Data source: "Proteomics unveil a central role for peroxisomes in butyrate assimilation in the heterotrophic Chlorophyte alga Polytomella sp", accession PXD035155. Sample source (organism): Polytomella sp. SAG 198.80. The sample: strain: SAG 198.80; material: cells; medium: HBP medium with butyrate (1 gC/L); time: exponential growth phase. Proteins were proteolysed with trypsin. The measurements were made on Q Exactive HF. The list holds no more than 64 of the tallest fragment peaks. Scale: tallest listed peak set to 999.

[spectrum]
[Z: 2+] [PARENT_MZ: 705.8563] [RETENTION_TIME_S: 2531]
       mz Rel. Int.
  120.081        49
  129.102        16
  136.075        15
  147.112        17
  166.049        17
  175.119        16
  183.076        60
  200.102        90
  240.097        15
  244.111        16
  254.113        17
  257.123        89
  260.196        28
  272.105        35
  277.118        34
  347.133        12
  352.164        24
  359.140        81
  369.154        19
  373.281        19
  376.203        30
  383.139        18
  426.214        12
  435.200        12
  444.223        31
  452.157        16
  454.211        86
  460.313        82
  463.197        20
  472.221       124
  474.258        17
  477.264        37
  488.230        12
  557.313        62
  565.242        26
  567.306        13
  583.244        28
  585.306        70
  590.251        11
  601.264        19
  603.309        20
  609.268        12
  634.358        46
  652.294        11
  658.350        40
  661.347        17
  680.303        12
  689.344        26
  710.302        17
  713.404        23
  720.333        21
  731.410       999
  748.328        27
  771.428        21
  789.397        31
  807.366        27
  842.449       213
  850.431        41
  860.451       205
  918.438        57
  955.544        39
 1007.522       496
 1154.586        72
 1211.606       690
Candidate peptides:
1. AQGFFEPC[Propionamide]SLLK (prob. 90%)
Formula: C65H99N15O18S
Calculated monoisotopic mass: 1409.7013 Da
Intensity explained: 79%
Backbone bonds with an ion: 10 of 11
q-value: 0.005
Protein: 3-hydroxyacyl-CoA dehydrogenase (PPAR00522_LOCUS4198, A0A7S0UTE4)
Position in protein: 707-718
Precursor neutral mass: 1409.698 Da
Marked peaks: imm(F) = 120.081 | y1-H2O = 129.102 | y1 = 147.112 | b2-NH3 = 183.076 | b2 = 200.102 | b3-NH3 = 240.097 | int. PC[Propionamide]-CO = 244.111 | b3 = 257.123 | y2 = 260.196 | int. PC[Propionamide] = 272.105 | int. FE = 277.118 | int. GFF = 352.164 | int. PC[Propionamide]S = 359.140 | y3 = 373.281 | y4 = 460.313 | int. PC[Propionamide]SL = 472.221 | int. PC[Propionamide]SLL = 585.306 | y5 = 634.358 | b6 = 680.303 | y6-H2O = 713.404 | y6 = 731.410 | y7-H2O = 842.449 | y7 = 860.451 | y8 = 1007.522 | y9 = 1154.586 | y10 = 1211.606